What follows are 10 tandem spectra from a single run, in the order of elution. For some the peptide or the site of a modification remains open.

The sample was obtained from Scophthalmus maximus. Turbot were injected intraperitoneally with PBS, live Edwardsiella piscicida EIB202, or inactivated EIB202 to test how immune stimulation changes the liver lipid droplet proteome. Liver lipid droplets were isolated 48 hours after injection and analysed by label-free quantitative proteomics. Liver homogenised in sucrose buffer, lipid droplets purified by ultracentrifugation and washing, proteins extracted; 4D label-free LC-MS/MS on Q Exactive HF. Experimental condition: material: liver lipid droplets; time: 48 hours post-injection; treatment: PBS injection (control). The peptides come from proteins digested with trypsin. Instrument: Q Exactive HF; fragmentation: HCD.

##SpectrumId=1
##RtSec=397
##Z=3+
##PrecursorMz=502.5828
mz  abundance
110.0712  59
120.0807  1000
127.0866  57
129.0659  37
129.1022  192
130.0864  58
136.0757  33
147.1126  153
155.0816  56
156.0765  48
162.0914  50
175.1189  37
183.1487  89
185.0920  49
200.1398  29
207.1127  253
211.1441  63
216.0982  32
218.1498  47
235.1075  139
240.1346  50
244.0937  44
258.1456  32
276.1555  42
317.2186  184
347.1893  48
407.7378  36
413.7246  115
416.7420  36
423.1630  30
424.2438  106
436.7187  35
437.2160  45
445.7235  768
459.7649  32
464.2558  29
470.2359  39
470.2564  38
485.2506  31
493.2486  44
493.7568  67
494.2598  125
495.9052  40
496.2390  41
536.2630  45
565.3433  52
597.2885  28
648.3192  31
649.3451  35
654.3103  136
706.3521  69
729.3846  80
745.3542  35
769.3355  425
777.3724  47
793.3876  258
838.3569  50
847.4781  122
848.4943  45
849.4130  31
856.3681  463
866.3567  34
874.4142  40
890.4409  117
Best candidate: AGDESGAAPGQPHLAK
Est. probability: 0.90
Elemental formula: C63H100N20O23; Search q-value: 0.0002
Ion assignments: 129.1022 -> y1-H2O | 147.1126 -> y1 | 847.4781 -> y8 | 424.2438 -> y8^2 | 110.0712 -> H immonium | 130.0864 -> y1-NH3 | 565.3433 -> y5 | 218.1498 -> y2 | 244.0937 -> b3 | 129.0659 -> b2 | 216.0982 -> a3 | 459.7649 -> y9^2 | 200.1398 -> y2-H2O
Likely co-fragmented peptide: LPSNQAM[Oxidation]VK, 2+, precursor 502.27. Ions: 211.1441 -> b2 | 464.2558 -> y4 | 706.3521 -> y6 | 793.3876 -> y7 | 890.4409 -> y8

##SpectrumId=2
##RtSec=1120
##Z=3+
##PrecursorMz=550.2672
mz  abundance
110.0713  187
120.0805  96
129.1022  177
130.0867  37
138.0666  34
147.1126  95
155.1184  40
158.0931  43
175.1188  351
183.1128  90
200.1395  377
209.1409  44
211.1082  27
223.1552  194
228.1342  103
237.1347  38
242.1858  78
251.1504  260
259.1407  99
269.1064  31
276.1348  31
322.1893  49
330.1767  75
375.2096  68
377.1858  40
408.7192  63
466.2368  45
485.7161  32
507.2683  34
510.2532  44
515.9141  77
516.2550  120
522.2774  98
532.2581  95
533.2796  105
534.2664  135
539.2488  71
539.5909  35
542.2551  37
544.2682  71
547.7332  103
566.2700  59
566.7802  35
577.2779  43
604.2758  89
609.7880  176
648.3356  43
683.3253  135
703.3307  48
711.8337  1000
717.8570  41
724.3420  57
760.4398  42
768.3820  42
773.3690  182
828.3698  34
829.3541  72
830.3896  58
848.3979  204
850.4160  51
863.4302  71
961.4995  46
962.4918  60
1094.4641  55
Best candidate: QSLLLSDDEEDTKR
Est. probability: 0.90
Elemental formula: C67H113N19O29; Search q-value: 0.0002; Protein match: Eukaryotic translation initiation factor 3 subunit C (eif3c, A0A2U9CM80); Species: Scophthalmus maximus
Ion assignments: 175.1188 -> y1 | 547.7332 -> y9^2 | 604.2758 -> y10^2 | 544.2682 -> precursor-H2O^3 | 1094.4641 -> y9 | 158.0931 -> y1-NH3 | 648.3356 -> y5

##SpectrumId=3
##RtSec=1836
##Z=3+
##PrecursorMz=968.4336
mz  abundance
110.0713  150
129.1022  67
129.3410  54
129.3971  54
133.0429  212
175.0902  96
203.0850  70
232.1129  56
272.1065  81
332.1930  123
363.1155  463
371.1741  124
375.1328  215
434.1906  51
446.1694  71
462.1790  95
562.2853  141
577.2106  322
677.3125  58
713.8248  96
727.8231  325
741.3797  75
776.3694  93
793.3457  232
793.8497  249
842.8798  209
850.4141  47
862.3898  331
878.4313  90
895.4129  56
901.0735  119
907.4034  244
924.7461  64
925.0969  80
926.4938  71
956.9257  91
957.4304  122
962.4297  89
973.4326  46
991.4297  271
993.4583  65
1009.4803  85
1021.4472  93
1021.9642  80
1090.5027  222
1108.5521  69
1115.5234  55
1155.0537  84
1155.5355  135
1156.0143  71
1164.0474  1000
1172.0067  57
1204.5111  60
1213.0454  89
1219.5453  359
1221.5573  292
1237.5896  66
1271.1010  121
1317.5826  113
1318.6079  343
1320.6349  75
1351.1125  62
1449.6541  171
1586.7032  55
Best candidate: MAC[Carbamidomethyl]VDPGTKDELHMVEVEGQDTEGQK
Est. probability: 0.99
Elemental formula: C118H191N33O46S3; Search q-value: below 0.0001
Ion assignments: 1164.0474 -> y21^2 | 363.1155 -> b3 | 1219.5453 -> y11 | 1318.6079 -> y12 | 862.3898 -> y8 | 727.8231 -> b13^2 | 577.2106 -> b5 | 1221.5573 -> y22^2 | 991.4297 -> y9 | 793.8497 -> y14^2 | 907.4034 -> b16^2 | 793.3457 -> b14^2 | 1090.5027 -> y10 | 375.1328 -> C[Carbamidomethyl]VD internal | 133.0429 -> C(cam) immonium | 842.8798 -> b15^2 | 1449.6541 -> y13 | 110.0713 -> H immonium | 562.2853 -> y5 | 1155.5355 -> y21-NH3^2 | 332.1930 -> y3 | 957.4304 -> b17^2 iso1 | 1271.1010 -> y23^2 | 901.0735 -> y24^3 | 1317.5826 -> b12 | 175.0902 -> a2 | 462.1790 -> b4 | 1021.4472 -> b18^2 | 956.9257 -> b17^2 | 962.4297 -> precursor-H2O^3 | 1213.0454 -> b22-H2O^2 | 1155.0537 -> y21-H2O^2 | 446.1694 -> AC[Carbamidomethyl]VD internal | 203.0850 -> b2 | 129.1022 -> y1-H2O | 1351.1125 -> y24^2 | 1204.5111 -> b11 | 677.3125 -> y6 | 1586.7032 -> y14 | 1115.5234 -> y20^2 | 434.1906 -> a4 | 850.4141 -> y15^2 | 973.4326 -> y9-H2O

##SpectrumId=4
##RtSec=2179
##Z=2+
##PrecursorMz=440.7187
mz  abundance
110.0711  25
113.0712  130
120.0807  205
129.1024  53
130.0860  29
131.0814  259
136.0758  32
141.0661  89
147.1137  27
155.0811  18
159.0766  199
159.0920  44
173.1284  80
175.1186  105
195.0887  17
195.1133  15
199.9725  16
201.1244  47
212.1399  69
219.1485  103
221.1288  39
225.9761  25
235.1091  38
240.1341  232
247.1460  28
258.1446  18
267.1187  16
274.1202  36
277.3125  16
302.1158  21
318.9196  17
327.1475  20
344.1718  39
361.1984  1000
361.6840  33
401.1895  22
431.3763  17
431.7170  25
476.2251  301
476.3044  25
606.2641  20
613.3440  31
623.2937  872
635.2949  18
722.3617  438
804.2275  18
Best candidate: GTVFDWR
Est. probability: 0.99
Elemental formula: C41H57N11O11; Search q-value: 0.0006
Ion assignments: 361.1984 -> y2 | 623.2937 -> y4 | 722.3617 -> y5 | 476.2251 -> y3 | 131.0814 -> a2 | 240.1341 -> b3-H2O | 120.0807 -> F immonium | 159.0766 -> b2 | 175.1186 -> y1 | 219.1485 -> VF-CO internal | 141.0661 -> b2-H2O | 173.1284 -> TV-CO internal | 201.1244 -> TV internal | 159.0920 -> W immonium | 344.1718 -> y2-NH3 | 274.1202 -> DW-CO internal | 361.6840 -> y5^2 | 247.1460 -> VF internal | 431.7170 -> precursor-H2O^2 | 302.1158 -> DW internal | 606.2641 -> y4-NH3 | 258.1446 -> b3

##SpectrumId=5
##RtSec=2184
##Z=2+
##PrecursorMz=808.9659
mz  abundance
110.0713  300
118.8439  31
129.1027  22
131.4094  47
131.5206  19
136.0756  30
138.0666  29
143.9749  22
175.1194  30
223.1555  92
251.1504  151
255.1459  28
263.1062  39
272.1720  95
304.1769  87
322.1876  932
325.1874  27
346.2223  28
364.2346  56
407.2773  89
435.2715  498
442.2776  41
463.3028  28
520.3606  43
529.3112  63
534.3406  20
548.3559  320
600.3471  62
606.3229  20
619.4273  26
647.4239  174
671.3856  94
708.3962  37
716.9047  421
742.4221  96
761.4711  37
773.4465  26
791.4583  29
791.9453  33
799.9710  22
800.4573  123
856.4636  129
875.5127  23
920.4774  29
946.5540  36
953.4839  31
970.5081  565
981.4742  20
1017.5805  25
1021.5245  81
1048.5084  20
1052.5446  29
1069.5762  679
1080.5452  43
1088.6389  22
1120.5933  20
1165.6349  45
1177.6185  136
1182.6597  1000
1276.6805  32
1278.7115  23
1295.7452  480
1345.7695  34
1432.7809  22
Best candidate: ALHILVNNAAASGLPR
Est. probability: 0.99
Elemental formula: C71H121N23O20; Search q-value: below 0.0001
Ion assignments: 1182.6597 -> y12 | 322.1876 -> b3 | 1069.5762 -> y11 | 970.5081 -> y10 | 435.2715 -> b4 | 1295.7452 -> y13 | 716.9047 -> y14^2 | 548.3559 -> b5 | 110.0713 -> H immonium | 647.4239 -> b6 | 251.1504 -> LH internal | 856.4636 -> y9 | 800.4573 -> precursor-NH3^2 | 742.4221 -> y8 | 272.1720 -> y2 | 671.3856 -> y7 | 223.1555 -> LH-CO internal | 407.2773 -> a4 | 304.1769 -> b3-H2O | 529.3112 -> y5 | 600.3471 -> y6 | 364.2346 -> LHI internal | 1165.6349 -> y12-NH3 | 520.3606 -> a5 | 442.2776 -> y4 | 708.3962 -> y14-NH3^2 | 761.4711 -> b7 | 946.5540 -> b9 | 1345.7695 -> b14 | 953.4839 -> y10-NH3 | 175.1194 -> y1 | 1052.5446 -> y11-NH3 | 255.1459 -> y2-NH3 | 463.3028 -> HILV internal | 619.4273 -> a6 | 773.4465 -> y15^2 | 1017.5805 -> b10 | 1278.7115 -> y13-NH3 | 875.5127 -> b8
Likely co-fragmented peptide: GALTVGVTNTVGSSISR, 2+, precursor 809.94. Ions: 606.3229 -> y6 | 920.4774 -> y9 | 1021.5245 -> y10 | 1120.5933 -> y11 | 1177.6185 -> y12 | 1276.6805 -> y13

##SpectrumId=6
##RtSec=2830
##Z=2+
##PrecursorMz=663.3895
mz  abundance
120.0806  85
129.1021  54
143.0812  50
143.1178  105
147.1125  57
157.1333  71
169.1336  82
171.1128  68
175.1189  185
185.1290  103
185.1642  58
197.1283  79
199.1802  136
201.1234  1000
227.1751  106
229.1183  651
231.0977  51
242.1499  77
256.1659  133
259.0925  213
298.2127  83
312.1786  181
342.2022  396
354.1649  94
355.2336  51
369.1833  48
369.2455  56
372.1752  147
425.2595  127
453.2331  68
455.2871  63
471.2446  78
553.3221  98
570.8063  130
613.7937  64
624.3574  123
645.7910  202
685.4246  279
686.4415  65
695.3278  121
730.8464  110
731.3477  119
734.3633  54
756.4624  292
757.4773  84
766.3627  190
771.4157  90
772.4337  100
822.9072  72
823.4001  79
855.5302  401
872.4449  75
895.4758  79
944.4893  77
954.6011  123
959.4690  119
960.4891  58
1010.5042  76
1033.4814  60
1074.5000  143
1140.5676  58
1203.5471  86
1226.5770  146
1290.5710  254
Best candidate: EELVVAPAGVTLK
Est. probability: 0.99
Elemental formula: C60H104N14O19; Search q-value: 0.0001
Ion assignments: 855.5302 -> y9 | 756.4624 -> y8 | 685.4246 -> y7 | 259.0925 -> b2 | 372.1752 -> b3 | 954.6011 -> y10 | 354.1649 -> b3-H2O | 471.2446 -> b4 | 453.2331 -> b4-H2O | 147.1125 -> y1 | 129.1021 -> y1-H2O | 231.0977 -> a2
Likely co-fragmented peptide: DILLAAVSEDSTM[Oxidation]AQIHR, 3+, precursor 662.67. Ions: 175.1189 -> y1 | 229.1183 -> b2 | 312.1786 -> y2 | 342.2022 -> b3 | 425.2595 -> y3 | 455.2871 -> b4 | 553.3221 -> y4 | 624.3574 -> y5 | 872.4449 -> y7 | 959.4690 -> y8 | 1074.5000 -> y9 | 1203.5471 -> y10 | 1290.5710 -> y11

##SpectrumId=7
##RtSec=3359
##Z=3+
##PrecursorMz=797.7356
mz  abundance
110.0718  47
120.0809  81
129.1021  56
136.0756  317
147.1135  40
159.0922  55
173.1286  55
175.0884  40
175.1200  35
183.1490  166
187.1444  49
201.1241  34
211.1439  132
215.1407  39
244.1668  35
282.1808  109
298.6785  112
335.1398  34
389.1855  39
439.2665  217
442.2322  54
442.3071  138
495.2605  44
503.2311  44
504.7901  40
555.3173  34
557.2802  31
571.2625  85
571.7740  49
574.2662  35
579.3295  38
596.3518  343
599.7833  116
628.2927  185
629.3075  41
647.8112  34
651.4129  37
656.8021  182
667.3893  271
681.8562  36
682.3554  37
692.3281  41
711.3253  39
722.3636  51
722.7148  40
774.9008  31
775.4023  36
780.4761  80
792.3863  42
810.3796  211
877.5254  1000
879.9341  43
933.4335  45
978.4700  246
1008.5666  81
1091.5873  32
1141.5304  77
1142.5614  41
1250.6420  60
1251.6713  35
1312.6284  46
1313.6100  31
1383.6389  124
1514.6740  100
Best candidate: VPSPNPSMPAYGGGAMPIAPPINR
Est. probability: 0.90
Elemental formula: C106H167N29O30S2; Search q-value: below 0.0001
Ion assignments: 877.5254 -> y8 | 596.3518 -> y5 | 136.0756 -> Y immonium | 667.3893 -> y6 | 978.4700 -> b10 | 439.2665 -> y8^2 | 810.3796 -> b8 | 183.1490 -> PI-CO internal | 211.1439 -> PI internal | 1383.6389 -> b15 | 298.6785 -> y5^2 | 282.1808 -> PIA internal | 1514.6740 -> b16 | 1008.5666 -> y9 | 780.4761 -> y7 | 1141.5304 -> b11 | 495.2605 -> b5 | 504.7901 -> y9^2 | 579.3295 -> y5-NH3 | 175.1200 -> y1

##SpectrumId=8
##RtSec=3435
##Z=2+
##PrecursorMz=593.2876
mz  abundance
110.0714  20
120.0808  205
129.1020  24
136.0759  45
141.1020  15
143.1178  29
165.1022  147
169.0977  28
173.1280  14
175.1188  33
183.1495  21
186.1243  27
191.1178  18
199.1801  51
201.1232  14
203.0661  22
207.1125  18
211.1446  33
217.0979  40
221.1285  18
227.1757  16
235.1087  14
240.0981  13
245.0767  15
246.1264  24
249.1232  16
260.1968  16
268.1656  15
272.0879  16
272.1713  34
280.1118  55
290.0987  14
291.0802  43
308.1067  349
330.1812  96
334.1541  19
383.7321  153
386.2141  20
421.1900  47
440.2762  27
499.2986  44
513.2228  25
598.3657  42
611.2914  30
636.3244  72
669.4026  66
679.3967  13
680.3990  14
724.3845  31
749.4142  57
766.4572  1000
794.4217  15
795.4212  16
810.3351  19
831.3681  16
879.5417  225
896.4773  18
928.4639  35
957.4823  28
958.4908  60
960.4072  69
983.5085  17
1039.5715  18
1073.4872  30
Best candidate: SDSFLWQFR
Est. probability: 0.90
Elemental formula: C56H76N14O15; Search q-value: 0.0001
Ion assignments: 120.0808 -> F immonium | 636.3244 -> y4 | 749.4142 -> y5 | 175.1188 -> y1 | 203.0661 -> b2 | 896.4773 -> y6 | 983.5085 -> y7 | 272.0879 -> b3-H2O | 290.0987 -> b3
Likely co-fragmented peptide: FC[Carbamidomethyl]LPAVLNPR, 2+, precursor 593.82. Ions: 272.1713 -> y2 | 308.1067 -> b2 | 386.2141 -> y3 | 421.1900 -> b3 | 499.2986 -> y4 | 598.3657 -> y5 | 669.4026 -> y6 | 766.4572 -> y7 | 879.5417 -> y8 | 1039.5715 -> y9

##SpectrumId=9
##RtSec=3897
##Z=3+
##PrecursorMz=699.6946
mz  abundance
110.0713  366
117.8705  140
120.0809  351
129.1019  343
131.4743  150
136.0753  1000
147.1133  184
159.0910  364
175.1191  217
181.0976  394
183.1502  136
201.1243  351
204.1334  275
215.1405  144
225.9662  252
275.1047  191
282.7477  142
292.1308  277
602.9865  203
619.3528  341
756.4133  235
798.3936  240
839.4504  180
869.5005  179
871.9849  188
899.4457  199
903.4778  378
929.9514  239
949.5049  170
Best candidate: YQPLTYAMLM[Oxidation]IHPALYR
Est. probability: 0.55
Lower-ranked matches: YQPLTYAM[Oxidation]LMIHPALYR (prob. 0.35)
The fragments leave the site open.
Ion assignments, assuming the first: 136.0753 -> Y immonium | 903.4778 -> y15^2 | 110.0713 -> H immonium | 619.3528 -> y5 | 292.1308 -> b2 | 798.3936 -> y13^2 | 756.4133 -> y6 | 175.1191 -> y1 | 275.1047 -> b2-NH3 | 869.5005 -> y7 | 215.1405 -> LT internal

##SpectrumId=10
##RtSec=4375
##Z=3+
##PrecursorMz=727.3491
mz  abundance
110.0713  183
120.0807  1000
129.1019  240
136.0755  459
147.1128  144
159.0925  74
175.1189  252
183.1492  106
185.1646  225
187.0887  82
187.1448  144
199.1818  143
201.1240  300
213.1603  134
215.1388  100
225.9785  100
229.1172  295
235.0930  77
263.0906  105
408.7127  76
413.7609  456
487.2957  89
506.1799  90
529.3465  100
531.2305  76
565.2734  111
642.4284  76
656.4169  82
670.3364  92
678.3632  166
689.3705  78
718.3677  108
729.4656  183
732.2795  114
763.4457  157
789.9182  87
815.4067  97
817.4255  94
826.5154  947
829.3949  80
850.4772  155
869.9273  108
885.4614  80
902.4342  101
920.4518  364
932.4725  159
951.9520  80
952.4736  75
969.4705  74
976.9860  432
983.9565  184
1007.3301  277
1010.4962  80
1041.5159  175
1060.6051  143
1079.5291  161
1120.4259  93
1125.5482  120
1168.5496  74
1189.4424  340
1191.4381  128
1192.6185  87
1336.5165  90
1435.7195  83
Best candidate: [Gln->pyro-Glu]-QHPC[Carbamidomethyl]PEC[Carbamidomethyl]DLSFPSLIQLR
Est. probability: 0.99
Elemental formula: C95H146N26O29S2; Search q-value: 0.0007
Ion assignments: 120.0807 -> F immonium | 826.5154 -> y7 | 413.7609 -> y7^2 | 1189.4424 -> b10-H2O | 1007.3301 -> b8 | 175.1189 -> y1 | 729.4656 -> y6 | 110.0713 -> H immonium | 1060.6051 -> y9 | 732.2795 -> b6 | 529.3465 -> y4 | 1120.4259 -> b9 | 506.1799 -> b4 | 1336.5165 -> b11-H2O | 487.2957 -> y8^2 | 642.4284 -> y5